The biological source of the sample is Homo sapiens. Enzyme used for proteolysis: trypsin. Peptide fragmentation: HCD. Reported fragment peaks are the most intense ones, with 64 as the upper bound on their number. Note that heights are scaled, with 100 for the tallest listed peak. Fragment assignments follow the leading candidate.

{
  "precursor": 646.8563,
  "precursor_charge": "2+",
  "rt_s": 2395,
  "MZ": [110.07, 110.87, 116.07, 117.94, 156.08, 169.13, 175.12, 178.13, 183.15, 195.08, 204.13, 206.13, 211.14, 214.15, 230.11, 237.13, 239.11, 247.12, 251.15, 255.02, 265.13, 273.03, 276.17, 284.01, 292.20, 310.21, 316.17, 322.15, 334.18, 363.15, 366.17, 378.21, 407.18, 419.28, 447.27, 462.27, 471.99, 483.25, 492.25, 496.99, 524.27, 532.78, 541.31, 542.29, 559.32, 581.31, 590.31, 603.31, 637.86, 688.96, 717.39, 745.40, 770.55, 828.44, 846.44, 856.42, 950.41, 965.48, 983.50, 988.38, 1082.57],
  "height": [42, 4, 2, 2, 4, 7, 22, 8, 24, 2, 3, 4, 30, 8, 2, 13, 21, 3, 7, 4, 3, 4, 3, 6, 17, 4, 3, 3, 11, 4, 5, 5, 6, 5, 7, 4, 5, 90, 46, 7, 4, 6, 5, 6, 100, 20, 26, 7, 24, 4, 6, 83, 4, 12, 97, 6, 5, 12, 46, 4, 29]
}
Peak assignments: H immonium = 110.07, y1 = 175.12, a2 = 183.15, b2 = 211.14, int VH = 237.13, int HT = 239.11, y2 = 276.17, b3-H2O = 292.20, b3 = 310.21, int PVH = 334.18, a4 = 419.28, b4 = 447.27, y4 = 462.27, y8-H2O²⁺ = 483.25, y8²⁺ = 492.25, y9-H2O²⁺ = 532.78, y5-H2O = 541.31, y5-NH3 = 542.29, y5 = 559.32, y10-H2O²⁺ = 581.31, y10²⁺ = 590.31, y6 = 745.40, y7-H2O = 828.44, y7 = 846.44, y8-H2O = 965.48, y8 = 983.50, y9 = 1082.57
Best candidate: LPVHTWPSVTR (almost certain, 99%)
Chemical formula: C60H93N17O15
Calculated monoisotopic mass: 1291.7037 Da
Precursor mass error: -4.4 ppm
Matched intensity: 82%
Bonds covered: 9 of 10
Protein match: CMRF35-like molecule 6 (CD300C, Q08708)
Neutral mass: 1291.698 Da